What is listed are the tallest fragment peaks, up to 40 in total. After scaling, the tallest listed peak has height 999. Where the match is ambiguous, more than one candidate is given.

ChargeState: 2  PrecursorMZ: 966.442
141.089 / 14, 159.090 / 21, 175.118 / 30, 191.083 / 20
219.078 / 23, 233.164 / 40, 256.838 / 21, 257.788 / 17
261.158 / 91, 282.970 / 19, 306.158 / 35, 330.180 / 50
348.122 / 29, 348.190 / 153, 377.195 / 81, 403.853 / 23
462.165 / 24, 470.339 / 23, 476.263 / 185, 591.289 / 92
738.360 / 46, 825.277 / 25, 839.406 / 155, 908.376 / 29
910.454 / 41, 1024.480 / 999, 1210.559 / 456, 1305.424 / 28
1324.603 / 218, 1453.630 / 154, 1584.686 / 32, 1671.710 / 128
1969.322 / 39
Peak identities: 1024.480 (y10); 1210.559 (y11); 1324.603 (y12); 476.263 (y4); 839.406 (y7); 348.190 (b3); 1671.710 (y15); 591.289 (y5); 261.158 (b2); 377.195 (y3); 330.180 (b3-H2O); 738.360 (y6); 233.164 (a2); 306.158 (y2); 1584.686 (y14); 175.118 (y1); 348.122 (int SME); 462.165 (int SMEN); 219.078 (int SM); 159.090 (Imm-W); 191.083 (int SM-CO)
Interpretation: LFSMENWGGATFDVAMR
Posterior probability: 99%
Mods: none
Chemical formula: C86H126N22O25S2
Monoisotopic mass: 1930.8706 Da
Share of listed intensity explained: 87%
Bonds covered: 12 of 16
Order taken from the database: L1-F2, M4-E5, G8-A10

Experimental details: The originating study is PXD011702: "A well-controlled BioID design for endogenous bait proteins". The sample material stems from Homo sapiens. The sample: strain: HCT116; material: cells; treatment: doxorubicin and biotin; dose: doxorubicin 1 µM; biotin 50 µM; time: 24 h; medium: McCoy's 5A with dialyzed FBS; extract: streptavidin enrichment of biotinylated proteins. The digest was prepared with trypsin. Acquisition was done on Q Exactive. Where isotope peaks gave a fragment's charge, it was converted to its singly charged m/z.